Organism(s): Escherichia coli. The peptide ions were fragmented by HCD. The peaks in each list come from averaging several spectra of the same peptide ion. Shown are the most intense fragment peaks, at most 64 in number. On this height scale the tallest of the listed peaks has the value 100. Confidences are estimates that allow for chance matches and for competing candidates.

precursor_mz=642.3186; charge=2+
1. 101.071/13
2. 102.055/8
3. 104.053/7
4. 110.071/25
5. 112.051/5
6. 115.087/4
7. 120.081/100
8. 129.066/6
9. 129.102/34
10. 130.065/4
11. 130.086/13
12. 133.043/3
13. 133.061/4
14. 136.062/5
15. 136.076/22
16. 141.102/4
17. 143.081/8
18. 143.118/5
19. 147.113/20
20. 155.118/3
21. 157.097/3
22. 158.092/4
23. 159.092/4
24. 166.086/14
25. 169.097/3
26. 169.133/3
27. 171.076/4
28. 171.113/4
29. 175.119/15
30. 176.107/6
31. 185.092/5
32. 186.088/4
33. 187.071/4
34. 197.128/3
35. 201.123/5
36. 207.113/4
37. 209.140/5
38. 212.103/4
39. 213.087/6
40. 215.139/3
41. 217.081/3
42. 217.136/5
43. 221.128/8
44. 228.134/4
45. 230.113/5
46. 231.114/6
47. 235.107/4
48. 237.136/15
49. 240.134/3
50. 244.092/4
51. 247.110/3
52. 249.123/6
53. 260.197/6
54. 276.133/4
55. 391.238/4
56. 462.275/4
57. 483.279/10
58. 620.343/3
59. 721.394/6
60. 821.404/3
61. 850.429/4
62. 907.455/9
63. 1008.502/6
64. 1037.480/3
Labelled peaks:
147.113: y1
260.197: y2
391.238: y3
462.275: y4
620.343: y6
721.394: y7
850.429: y8
907.455: y9
1008.502: y10
129.066: b2
276.133: b3
129.102: y1-H2O
130.086: y1-NH3
101.071: a2
212.103: int SAA-H2O
230.113: int SAA
102.055: immonium E
104.053: immonium M
120.081: immonium F
Possible identities: {"GAFTGETSAAMLK": 0.99}
Intensity explained: 49%; Backbone bonds with an ion: 10 of 12; Source protein: Triosephosphate isomerase (tpiA, P0A858); Location: 72-84